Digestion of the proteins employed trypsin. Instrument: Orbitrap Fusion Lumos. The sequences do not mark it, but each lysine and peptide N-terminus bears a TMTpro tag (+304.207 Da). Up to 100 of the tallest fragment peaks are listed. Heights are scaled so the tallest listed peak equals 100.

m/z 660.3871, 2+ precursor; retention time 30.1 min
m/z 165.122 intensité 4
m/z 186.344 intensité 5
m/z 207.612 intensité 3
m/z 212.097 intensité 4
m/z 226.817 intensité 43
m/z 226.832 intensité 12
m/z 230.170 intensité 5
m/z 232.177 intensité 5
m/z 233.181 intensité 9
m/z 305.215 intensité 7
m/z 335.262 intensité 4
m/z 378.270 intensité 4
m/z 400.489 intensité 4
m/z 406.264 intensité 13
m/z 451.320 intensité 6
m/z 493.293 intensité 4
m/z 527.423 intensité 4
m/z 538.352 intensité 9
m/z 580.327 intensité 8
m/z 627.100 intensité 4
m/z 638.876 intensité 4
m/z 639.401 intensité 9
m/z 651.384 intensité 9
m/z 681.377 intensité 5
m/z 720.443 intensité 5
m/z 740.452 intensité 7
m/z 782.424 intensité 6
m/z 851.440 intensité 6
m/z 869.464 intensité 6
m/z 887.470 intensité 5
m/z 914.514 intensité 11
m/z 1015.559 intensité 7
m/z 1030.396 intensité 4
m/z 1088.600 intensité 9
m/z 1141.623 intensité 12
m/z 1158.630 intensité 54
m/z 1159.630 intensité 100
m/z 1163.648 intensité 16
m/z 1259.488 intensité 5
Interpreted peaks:
451.320 y1 +K
538.352 y2 +S
639.401 y3 +T
740.452 y4 +T
914.514 y6 +SS
406.264 b1 +T
493.293 b2 +S
580.327 b3 +S
681.377 b4 +T
782.424 b5 +T
869.464 b6 +S
851.440 b6-H2O
378.270 a1
651.384 parent-H2O++
305.215 tag ion
First choice: TSSTTSK [high, 99%]
Chemical formula: C43[13C]14H100N10[15N]4O20; Calculated mass: 1318.7589 Da; Precursor error: +0.5 ppm; Share of listed intensity explained: 25%; Precursor neutral mass: 1318.760 Da; Order taken from the database: none